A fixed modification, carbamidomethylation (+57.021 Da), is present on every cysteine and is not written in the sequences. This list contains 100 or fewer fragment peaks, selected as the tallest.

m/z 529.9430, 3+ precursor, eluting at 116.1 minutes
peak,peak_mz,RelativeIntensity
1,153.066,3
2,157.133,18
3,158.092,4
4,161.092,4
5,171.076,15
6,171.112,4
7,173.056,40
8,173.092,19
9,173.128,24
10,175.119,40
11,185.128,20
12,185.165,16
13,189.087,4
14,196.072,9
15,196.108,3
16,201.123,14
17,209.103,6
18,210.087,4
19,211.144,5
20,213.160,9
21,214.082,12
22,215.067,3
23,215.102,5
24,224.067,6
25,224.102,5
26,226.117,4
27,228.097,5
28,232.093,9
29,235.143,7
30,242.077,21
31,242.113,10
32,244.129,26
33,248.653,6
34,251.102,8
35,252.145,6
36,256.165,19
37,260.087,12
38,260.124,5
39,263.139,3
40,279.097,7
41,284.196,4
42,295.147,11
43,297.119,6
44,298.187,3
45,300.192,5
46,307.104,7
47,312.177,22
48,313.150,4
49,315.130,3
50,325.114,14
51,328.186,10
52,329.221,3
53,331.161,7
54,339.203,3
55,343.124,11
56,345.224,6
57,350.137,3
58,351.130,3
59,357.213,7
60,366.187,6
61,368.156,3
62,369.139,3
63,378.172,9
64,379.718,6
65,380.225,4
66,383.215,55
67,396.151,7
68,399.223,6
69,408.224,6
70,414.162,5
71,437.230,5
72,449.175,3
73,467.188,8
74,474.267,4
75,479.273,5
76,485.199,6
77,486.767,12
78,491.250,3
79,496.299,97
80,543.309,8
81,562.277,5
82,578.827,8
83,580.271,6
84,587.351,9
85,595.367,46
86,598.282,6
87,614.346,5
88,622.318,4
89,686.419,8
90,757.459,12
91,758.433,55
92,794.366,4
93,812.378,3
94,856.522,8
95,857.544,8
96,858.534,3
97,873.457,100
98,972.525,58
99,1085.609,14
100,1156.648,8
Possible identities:
* DGSTAALVDYVLAHR [very high, 99%]
Mods: none | Formula: C69H110N20O23 | Calculated monoisotopic mass: 1586.8053 Da | Matched intensity: 76% | Bond coverage: 13 of 14 | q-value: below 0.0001 | Organism: Ruegeria pomeroyi | Measured neutral mass: 1586.807 Da
Marked peaks: y7 873.46 | y4 496.30 | y8 972.53 | y6 758.43 | y3 383.22 | y5 595.37 | b2 173.06 | y1 175.12 | int TAA 244.13 | y2 312.18 | b3-H2O 242.08 | int AL 185.13 | int AAL 256.17 | int TA 173.09 | int AL-CO 157.13 | int LV-CO 185.17 | int ST-H2O 171.08 | y9 1085.61 | b3 260.09 | y8(2+) 486.77 | b4-H2O 343.12 | int STA-H2O 242.11 | int LVD 328.19 | a3 232.09 | int LV 213.16 | y10(2+) 578.83 | int DY-CO 251.10 | y10 1156.65 | y9(2+) 543.31 | int DY 279.10 | int YV-CO 235.14 | int STAA 331.16 | int TAAL 357.21 | y4(2+) 248.65 | y3-NH3 366.19 | y6(2+) 379.72 | b7-H2O 598.28 | b6-H2O 485.20 | int ALVD 399.22 | int AH 209.10 | int VD 215.10 | y4-NH3 479.27 | b5-H2O 414.16 | int STA 260.12 | y7(2+) 437.23 | y11(2+) 614.35 | int ST-CO 161.09 | y1-NH3 158.09 | int ST 189.09 | int TAA-H2O 226.12 | int ALV 284.20 | int YV 263.14 | int LVDY 491.25 | b9-H2O 812.38 | y5(2+) 298.19
Probable second peptide in the scan: SIVAVLEGLR, 2+, precursor 528.82. Ions: b2 201.12 | b3 300.19 | y3 345.22 | y4 474.27 | y5 587.35 | y6 686.42 | y7 757.46 | y8 856.52

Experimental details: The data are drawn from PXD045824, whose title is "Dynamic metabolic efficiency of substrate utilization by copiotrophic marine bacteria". The study's record names Alteromonas macleodii and Ruegeria pomeroyi DSS-3. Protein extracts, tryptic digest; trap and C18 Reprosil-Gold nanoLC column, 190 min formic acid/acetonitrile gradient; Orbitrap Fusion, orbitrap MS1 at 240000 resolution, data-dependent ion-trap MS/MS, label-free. Sample conditions: strain: DSS-3; material: cells; medium: glucose + acetate. The digestion used trypsin. The instrument used was Orbitrap Fusion.